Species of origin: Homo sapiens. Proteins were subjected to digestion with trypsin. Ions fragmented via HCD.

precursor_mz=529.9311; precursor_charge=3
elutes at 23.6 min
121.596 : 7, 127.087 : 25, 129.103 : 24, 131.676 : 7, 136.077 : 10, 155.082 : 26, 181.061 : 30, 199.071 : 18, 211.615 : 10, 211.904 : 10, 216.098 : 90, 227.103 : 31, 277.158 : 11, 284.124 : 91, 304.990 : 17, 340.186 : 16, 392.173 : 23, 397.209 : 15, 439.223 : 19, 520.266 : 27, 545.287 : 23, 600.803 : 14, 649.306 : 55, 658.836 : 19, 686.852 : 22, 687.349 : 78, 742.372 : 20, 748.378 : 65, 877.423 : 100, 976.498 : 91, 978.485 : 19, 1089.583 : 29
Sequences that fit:
1. SQGPEIVEVEKGC(cam)R (0.99)
Modified residues: carbamidomethylation on C13
Mass error: -0.5 ppm
Explained intensity: 75%
Cleavages seen: 8 of 13
Order not fixed by the main ion series: S1-Q2, G3-E5, G12-R14
Peak identities: 392.173: y3+, 520.266: y4+, 649.306: y5+, 748.378: y6+, 877.423: y7+, 976.498: y8+, 1089.583: y9+, 545.287: y9++, 686.852: y12++, 216.098: b2+, 600.803: y10-H2O++, 742.372: y13-NH3++, 199.071: b2-NH3+, 127.087: int. GP-CO, 155.082: int. GP, 227.103: int. PE, 284.124: int. GPE, 340.186: int. PEI, 397.209: int. GPEI